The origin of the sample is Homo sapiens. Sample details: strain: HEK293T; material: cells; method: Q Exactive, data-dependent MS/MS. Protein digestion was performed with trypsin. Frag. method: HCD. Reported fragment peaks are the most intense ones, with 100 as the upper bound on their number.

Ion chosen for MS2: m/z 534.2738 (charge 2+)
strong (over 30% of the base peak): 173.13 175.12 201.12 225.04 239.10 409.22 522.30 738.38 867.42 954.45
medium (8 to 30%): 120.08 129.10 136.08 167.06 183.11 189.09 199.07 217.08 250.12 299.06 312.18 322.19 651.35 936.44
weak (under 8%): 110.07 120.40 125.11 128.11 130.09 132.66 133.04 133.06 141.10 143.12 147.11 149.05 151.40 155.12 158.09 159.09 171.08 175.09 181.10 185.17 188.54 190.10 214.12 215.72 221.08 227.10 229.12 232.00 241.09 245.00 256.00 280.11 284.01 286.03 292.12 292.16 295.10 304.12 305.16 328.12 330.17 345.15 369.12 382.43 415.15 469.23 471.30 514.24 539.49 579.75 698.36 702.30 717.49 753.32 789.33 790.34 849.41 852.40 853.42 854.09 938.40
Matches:
#1 LSESQ(+0.98)LSFR - confident, 99%
Precursor error: +3.3 ppm
Explained intensity: 58%
Backbone bonds with an ion: 8 of 8
Measured neutral mass: 1066.533 Da
Residues whose order the peaks leave open: none
Fragment ions: b2 at 201.12; y8 at 954.45; a2 at 173.13; y6 at 738.38; y7 at 867.42; y1 at 175.12; y4 at 522.30; y3 at 409.22; b2-H2O at 183.11; imm(F) at 120.08; y5 at 651.35; internal-SE at 217.08; y8-H2O at 936.44; internal-SE-H2O at 199.07; y2 at 322.19; internal-SE-CO at 189.09; y7-H2O at 849.41; y1-NH3 at 158.09; y2-NH3 at 305.16; b3 at 330.17